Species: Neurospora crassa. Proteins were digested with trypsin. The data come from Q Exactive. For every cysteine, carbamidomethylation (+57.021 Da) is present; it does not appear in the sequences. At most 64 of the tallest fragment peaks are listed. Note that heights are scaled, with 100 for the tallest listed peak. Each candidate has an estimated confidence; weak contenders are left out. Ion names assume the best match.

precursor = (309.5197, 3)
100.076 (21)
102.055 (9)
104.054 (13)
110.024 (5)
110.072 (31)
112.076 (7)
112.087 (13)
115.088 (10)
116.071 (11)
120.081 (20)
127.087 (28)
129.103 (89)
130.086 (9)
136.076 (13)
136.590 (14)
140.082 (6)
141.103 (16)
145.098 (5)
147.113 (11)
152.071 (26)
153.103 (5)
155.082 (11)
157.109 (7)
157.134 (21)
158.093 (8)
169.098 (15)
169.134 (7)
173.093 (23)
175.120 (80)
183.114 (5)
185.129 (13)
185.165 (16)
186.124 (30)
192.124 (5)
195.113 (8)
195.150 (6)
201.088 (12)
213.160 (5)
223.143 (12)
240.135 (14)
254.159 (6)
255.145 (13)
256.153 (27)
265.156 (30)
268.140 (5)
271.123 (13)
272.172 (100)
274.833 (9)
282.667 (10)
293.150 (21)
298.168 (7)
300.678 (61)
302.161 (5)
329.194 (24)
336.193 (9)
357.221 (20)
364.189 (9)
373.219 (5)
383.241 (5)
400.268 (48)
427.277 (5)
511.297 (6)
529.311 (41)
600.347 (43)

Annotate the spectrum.
175.12 y1+ +R; 272.17 y2+ +P; 136.59 y2++; 400.27 y3+ +K; 529.31 y4+ +E; 265.16 y4++; 600.35 y5+ +A; 300.68 y5++; 357.22 y6++ +L; 157.11 y1-H2O+; 158.09 y1-NH3+; 255.15 y2-NH3+; 383.24 y3-NH3+; 192.12 y3-NH3++; 511.30 y4-H2O+; 256.15 y4-H2O++; 186.12 a2+; 157.13 internal LA-CO; 173.09 internal AE-CO; 185.13 internal LA; 185.17 internal VL-CO; 201.09 internal AE; 213.16 internal VL; 102.06 E immonium; 112.09 R-NH3 immonium

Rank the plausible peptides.
NVLAEKPR
Conf.: very strong

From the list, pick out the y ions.
y1, y2, y3, y4, y5 and y6.

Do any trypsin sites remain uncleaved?
No, none.

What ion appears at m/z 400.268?
The m/z 400.268 peak is y3+, meaning the last 3 residues (KPR), charge 1+.